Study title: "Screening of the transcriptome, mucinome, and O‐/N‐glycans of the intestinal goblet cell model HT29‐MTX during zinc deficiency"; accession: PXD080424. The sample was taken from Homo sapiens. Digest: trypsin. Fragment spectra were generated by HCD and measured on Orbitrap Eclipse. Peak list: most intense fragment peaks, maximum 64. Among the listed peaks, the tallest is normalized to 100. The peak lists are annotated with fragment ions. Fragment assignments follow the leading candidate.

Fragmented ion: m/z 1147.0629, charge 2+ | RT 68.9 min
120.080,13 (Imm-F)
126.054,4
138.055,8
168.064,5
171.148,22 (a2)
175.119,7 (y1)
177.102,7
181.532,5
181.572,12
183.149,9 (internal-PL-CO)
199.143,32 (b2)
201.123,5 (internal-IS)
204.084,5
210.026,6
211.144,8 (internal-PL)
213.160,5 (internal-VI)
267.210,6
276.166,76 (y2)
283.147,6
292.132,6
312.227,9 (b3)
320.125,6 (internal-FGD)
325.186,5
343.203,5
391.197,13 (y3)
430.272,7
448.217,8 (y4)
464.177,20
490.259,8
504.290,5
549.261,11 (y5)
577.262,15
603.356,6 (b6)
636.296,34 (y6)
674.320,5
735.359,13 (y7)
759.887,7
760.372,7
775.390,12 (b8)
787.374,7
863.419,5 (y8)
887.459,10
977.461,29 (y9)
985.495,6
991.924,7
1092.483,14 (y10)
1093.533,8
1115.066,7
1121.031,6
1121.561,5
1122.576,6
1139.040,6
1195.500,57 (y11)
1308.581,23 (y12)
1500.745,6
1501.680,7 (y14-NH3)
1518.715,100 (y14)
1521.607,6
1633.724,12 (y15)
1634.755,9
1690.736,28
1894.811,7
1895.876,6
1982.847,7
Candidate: VVISGFGDPLICDNQVSTGDTR, 99%
Modifications: none
Molecular formula: C97H157N27O35S
Matched intensity: 65%
Bond coverage: 17 of 21
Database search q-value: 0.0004
Source protein: Agrin (AGRN, O00468)
Position in protein: 92-113
Species: Homo sapiens
Observed mass: 2292.111 Da
Residues whose order the peaks leave open: S4-F6, P9-L10